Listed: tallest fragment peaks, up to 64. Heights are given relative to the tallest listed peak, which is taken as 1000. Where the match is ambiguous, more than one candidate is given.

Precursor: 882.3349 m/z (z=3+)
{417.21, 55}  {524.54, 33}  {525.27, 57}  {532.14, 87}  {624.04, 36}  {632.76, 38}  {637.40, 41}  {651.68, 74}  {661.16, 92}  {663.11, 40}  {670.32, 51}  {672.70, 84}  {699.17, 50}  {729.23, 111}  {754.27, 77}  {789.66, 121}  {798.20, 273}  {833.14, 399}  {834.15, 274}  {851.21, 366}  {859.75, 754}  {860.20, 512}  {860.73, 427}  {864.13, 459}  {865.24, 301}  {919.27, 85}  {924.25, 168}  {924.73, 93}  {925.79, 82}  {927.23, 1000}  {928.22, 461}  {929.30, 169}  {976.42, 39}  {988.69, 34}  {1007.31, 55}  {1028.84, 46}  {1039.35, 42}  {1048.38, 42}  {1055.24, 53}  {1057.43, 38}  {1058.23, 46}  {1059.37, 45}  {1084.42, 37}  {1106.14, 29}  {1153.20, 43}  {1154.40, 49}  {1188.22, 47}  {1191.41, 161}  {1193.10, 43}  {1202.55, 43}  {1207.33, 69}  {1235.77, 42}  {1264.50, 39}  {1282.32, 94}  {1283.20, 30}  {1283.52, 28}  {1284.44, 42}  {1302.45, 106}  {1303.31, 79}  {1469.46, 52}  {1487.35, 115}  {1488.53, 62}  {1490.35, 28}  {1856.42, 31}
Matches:
  QDYEDFEPEEGEEEEEEDGQGR [0.99]
Molecular formula: C107H149N27O52 | Monoisotopic mass: 2643.9845 Da | Matched intensity: 45% | Species: Saccharomyces cerevisiae | Order not shown by the fragments: Q1-E4, D5-F6, P8-E9, G19-Q20
Annotation:
417.21	y(4)
524.54	y(9)++
532.14	y(5)
661.16	y(6)
670.32	b(11)++
798.20	b(6)
851.21	y(15)-H2O++ or y(15)-NH3++
859.75	y(15)++
864.13	b(14)++
919.27	y(8)
924.25	y(16)++
927.23	b(7)
1007.31	b(8)-NH3
1055.24	y(18)++
1057.43	b(17)++
1153.20	b(9)
1207.33	b(20)++
1235.77	b(21)++
1282.32	b(10)
1283.20	b(10) 13C

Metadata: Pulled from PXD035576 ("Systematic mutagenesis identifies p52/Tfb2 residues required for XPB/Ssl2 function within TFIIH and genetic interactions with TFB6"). organism=Saccharomyces cerevisiae. Recorded for this sample: material: Rad3-protein A immunoprecipitate (TFIIH) from whole-cell extract; medium: CSM minus leucine; extract: IgG pull-down, TEV elution, trypsin digest. For digestion, trypsin was used. Instrument for these spectra: Orbitrap Eclipse. Low-resolution MS/MS; allow 0.5 m/z on fragment masses.